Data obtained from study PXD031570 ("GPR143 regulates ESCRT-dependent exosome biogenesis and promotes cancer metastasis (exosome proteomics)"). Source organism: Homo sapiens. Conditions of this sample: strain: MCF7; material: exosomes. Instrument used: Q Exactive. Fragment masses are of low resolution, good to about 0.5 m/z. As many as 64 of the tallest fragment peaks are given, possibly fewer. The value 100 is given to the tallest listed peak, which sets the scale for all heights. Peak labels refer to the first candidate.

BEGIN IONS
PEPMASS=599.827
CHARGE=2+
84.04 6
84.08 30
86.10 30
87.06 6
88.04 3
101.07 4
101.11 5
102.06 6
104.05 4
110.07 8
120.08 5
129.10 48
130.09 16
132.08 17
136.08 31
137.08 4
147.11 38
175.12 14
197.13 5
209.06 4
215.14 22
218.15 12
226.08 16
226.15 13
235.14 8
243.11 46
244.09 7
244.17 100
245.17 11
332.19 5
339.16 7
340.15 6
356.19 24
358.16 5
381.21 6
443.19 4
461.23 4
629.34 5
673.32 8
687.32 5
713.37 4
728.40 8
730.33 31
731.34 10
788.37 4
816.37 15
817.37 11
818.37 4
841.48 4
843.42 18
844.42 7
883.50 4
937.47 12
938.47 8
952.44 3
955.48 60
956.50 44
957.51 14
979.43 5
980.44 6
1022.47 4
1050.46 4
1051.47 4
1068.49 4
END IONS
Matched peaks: 147.11: y1 +K, 244.17: y2 +P, 629.34: y5 +NRD, 728.40: y6 +V, 841.48: y7 +L, 956.50: y8 +D, 243.11: b2 +EI, 358.16: b3 +D, 955.48: b8, 129.10: y1-H2O, 226.15: y2-H2O, 937.47: b8-H2O, 102.06: a1, 215.14: a2, 443.19: a4, 86.10: imm. L/I, 957.51: y8 isotope
Peptide: EIDLVNRDPK 0.85; alternatively ELLY(+79.97)IINLK 0.10
Explained intensity: 52% | Backbone bonds with an ion: 6 of 9 | Observed mass: 1197.639 Da | Order not fixed by the main ion series: E1-I2, N6-D8